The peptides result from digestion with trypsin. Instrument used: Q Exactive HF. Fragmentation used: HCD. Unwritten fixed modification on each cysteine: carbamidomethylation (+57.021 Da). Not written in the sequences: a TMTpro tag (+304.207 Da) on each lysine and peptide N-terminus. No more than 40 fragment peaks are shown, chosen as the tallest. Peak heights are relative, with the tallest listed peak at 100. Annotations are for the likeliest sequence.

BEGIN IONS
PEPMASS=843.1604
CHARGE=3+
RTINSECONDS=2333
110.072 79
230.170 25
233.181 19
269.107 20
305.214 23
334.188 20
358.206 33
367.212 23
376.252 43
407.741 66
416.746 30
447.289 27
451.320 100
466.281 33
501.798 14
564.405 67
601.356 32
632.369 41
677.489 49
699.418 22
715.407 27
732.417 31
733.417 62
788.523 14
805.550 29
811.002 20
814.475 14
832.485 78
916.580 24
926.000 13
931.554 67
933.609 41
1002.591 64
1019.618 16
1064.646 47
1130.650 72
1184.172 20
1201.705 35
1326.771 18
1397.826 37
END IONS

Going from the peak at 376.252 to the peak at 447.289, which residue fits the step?
Observed difference: 71.037. Matching residue: alanine (A). Residue mass: 71.037.

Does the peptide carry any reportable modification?
No, there is none to report.

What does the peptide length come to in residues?
A total of 18 residues.

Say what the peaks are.
451.32: y1 | 564.41: y2 | 677.49: y3 | 805.55: y4 | 933.61: y5 | 1064.65: y6 | 1201.71: y7 | 601.36: y7(2+) | 1397.83: y9 | 699.42: y9(2+) | 376.25: b1 | 447.29: b2 | 632.37: b4 | 733.42: b5 | 832.49: b6 | 931.55: b7 | 1002.59: b8 | 1130.65: b9 | 1326.77: b11 | 732.42: b12(2+) | 926.00: b15(2+) | 788.52: y4-NH3 | 916.58: y5-NH3 | 715.41: b5-H2O | 814.48: b6-H2O | 269.11: internal HM | 334.19: internal PVH | 110.07: imm H | 305.21: tag ion

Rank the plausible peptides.
AAGQTVVAQPVHMQQLLK
Conf.: near certain
Other contenders: none